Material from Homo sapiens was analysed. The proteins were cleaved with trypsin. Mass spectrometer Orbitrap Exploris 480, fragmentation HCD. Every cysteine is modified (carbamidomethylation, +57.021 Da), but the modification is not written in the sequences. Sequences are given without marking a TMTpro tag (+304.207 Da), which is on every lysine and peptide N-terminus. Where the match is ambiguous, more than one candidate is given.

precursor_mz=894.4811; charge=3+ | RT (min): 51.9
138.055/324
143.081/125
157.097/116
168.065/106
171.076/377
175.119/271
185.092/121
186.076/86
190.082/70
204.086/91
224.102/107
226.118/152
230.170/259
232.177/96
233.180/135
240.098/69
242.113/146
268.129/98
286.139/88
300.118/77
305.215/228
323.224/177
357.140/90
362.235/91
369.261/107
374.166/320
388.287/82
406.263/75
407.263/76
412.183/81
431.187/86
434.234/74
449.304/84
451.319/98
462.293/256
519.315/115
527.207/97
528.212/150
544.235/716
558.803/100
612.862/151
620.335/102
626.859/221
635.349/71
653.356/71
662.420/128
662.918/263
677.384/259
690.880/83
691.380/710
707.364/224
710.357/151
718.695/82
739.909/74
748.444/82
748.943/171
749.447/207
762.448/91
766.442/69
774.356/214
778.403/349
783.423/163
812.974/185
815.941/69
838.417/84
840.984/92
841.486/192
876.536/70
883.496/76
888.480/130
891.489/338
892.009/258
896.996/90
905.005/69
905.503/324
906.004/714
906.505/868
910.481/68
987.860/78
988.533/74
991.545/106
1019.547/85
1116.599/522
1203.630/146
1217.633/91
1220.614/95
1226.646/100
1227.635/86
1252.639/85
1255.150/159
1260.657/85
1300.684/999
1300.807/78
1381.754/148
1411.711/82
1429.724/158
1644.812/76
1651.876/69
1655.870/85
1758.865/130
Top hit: KAN(deam)NSQEPSPQLASSVASTR
Est. probability: 95%
Mods: deamidation on N3 | Monoisotopic mass: 2680.4277 Da | Precursor mass error: -2.3 ppm | Matched intensity: 34% | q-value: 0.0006 | From protein: PDZ and LIM domain protein 5 (PDLIM5, Q96HC4) | Organism: Homo sapiens | Measured neutral mass: 2680.421 Da
Peak annotations: 1300.684 [y13] | 691.380 [b7^2+] | 1116.599 [y11] | 778.403 [y8] | 891.489 [y9] | 175.119 [y1] | 462.293 [b3^2+] | 305.215 [intact tag] | 707.364 [y7] | 626.859 [b6^2+] | 783.423 [b9^2+] | 1429.724 [y14] | 1381.754 [b7] | 1203.630 [y12] | 1758.865 [y17] | 888.480 [prec-H2O^3+] | 519.315 [b4^2+] | 369.261 [b1^2+] | 620.335 [y6] | 558.803 [y11^2+] | 1019.547 [y10] | 1411.711 [y14-H2O] | 1644.812 [y16] | 739.909 [b8^2+] | 434.234 [y4]